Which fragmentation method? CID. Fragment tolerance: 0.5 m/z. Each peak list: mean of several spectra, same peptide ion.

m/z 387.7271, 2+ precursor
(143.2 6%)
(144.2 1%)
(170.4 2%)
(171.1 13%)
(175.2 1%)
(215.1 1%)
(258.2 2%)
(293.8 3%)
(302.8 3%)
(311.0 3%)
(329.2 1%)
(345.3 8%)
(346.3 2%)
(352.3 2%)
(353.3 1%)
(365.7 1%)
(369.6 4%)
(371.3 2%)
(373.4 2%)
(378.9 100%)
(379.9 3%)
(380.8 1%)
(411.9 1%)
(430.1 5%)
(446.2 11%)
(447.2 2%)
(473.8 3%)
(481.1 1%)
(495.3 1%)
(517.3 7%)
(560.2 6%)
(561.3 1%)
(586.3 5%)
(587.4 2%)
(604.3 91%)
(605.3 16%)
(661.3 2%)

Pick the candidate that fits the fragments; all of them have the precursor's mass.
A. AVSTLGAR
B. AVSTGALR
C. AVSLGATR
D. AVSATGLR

Best fit: D
Matched fragment ions of the b and y series: 7 for A, 7 for B, 8 for C and 11 for D.

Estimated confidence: high, 99%
Fragment assignments: 143.2 is a2, 171.1 is b2, 258.2 is b3, 302.8 is y6^2, 345.3 is y3, 378.9 is parent-18^2, 430.1 is b5, 446.2 is y4, 447.2 is y4 M+1, 517.3 is y5, 586.3 is y6-18, 604.3 is y6, 605.3 is y6 M+1